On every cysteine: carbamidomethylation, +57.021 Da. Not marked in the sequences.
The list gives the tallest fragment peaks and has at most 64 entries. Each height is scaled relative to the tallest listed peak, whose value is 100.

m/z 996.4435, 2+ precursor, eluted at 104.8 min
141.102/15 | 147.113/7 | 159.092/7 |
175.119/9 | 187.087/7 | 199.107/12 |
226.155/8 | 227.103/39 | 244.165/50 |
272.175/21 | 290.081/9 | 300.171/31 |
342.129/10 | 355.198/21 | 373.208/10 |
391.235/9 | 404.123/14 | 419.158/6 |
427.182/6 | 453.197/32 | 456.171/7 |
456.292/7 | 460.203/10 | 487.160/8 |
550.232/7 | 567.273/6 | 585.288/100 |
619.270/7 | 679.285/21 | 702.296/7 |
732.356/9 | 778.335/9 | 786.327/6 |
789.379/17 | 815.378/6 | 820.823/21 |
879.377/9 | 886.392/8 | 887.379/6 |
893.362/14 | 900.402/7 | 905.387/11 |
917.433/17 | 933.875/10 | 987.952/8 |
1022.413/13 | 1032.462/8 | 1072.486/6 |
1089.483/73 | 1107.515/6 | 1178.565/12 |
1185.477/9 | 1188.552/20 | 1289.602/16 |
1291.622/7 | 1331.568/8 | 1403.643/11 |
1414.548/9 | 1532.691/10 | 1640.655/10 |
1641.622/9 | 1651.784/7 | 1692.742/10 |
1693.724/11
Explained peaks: {"147.113": "y1 +K", "244.165": "y2 +P", "373.208": "y3 +E", "585.288": "y5 +PD", "732.356": "y6 +F", "789.379": "y7 +G", "917.433": "y8 +Q", "1032.462": "y9 +D", "1089.483": "y10 +G", "1188.552": "y11 +V", "1289.602": "y12 +T", "1403.643": "y13 +N", "1532.691": "y14 +E", "300.171": "b2 +LW", "460.203": "b3 +C", "226.155": "y2-H2O", "355.198": "y3-H2O", "567.273": "y5-H2O", "900.402": "y8-NH3", "786.327": "b6-H2O", "272.175": "a2", "199.107": "internal EP-CO", "227.103": "internal EP", "290.081": "internal CE", "342.129": "internal PDE", "404.123": "internal CEN", "159.092": "immonium W"}
Peptide call: LWCENTVGDQGFPDEPK
Confidence: secure
Intensity explained: 60%; Cleavages seen: 14 of 16; From protein: Neutrophil cytosol factor 2 (NCF2, P19878); Taxon: Homo sapiens; Precursor neutral mass: 1990.872 Da; Stretches of unproven order: L1-W2, P13-D14

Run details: Organism of origin: Homo sapiens. Tandem mass spectra were obtained by HCD.